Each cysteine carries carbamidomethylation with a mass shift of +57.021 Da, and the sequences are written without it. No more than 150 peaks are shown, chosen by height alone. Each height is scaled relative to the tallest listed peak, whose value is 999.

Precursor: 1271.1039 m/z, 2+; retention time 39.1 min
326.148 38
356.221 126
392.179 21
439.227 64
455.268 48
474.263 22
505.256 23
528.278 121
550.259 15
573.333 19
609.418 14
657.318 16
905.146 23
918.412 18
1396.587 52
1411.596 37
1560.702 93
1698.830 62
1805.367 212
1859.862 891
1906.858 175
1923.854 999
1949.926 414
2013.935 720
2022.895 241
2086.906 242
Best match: ELIVYPTGETM[+15.9949]REYWEPNNLA, probability 0.90
Modified residues: oxidation on M11
Calculated mass: 2540.1893 Da
Precursor mass error: +1.5 ppm
Share of listed intensity explained: 81%
Cleavages seen: 6 of 20
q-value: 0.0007
Precursor neutral mass: 2540.193 Da
Termini: one end was not made by the enzyme
Peaks accounted for: 326.148 (internal-PNN), 356.221 (b3), 528.278 (y5), 657.318 (y6), 1698.830 (b14), 1859.862 (y16-CH4SO), 1906.858 (y16-NH3), 1923.854 (y16), 1949.926 (b16-CH4SO), 2013.935 (b16), 2086.906 (y17)

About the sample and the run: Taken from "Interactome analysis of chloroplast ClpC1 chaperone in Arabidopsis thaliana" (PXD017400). Origin (species): Arabidopsis thaliana. The sample: material: rosette leaf, StrepTactin affinity eluate. Protease: trypsin. Measurements were performed with Q Exactive as the instrument.